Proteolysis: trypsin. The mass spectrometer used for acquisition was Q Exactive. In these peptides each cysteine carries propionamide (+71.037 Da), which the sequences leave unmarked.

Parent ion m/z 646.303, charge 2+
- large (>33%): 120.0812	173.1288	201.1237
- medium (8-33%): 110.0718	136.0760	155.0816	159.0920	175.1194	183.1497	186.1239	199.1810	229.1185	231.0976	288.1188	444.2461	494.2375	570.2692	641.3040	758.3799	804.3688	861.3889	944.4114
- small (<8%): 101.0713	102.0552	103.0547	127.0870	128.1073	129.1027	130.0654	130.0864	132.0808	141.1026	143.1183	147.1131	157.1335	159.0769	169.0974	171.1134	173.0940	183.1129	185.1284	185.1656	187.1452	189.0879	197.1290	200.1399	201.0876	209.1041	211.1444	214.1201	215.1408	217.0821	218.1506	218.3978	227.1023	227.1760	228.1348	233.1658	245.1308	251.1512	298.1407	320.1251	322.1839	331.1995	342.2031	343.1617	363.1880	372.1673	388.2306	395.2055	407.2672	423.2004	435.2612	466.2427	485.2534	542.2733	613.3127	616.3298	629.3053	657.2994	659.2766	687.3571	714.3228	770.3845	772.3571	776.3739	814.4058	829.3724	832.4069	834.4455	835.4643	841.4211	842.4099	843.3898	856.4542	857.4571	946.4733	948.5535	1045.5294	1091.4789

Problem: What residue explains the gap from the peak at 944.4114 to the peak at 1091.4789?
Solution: Gap: 147.0675 | Match: phenylalanine (F) | Residue mass: 147.0684

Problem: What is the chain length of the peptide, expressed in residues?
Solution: 12 amino acid residues.

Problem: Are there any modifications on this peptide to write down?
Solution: None to report.

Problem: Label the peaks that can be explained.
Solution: imm H (110.0718), imm F (120.0812), internal GP-CO (127.0870), imm Y (136.0760), internal GP (155.0816), a2 (173.1288), b2-H2O (183.1129), b2 (201.1237), internal HA (209.1041), internal DL (229.1185), y2 (231.0976), internal LH (251.1512), y3 (288.1188), internal FGD (320.1251), internal HAY (372.1673), internal GDLH (423.2004), internal LHAY (485.2534), y6 (659.2766), b7 (770.3845), y7 (772.3571), b8 (841.4211), y9 (944.4114), y10 (1091.4789)

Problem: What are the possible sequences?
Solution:
- SLFGDLHAYGPD (99%)

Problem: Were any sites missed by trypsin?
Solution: Missed sites: 0.

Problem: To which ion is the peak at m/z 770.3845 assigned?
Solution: The identity of the m/z 770.3845 peak is b7: the first 7 residues (SLFGDLH), charge 1+.

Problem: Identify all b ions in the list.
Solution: b2, b7 and b8.

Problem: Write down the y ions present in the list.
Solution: y2, y3, y6, y7, y9 and y10.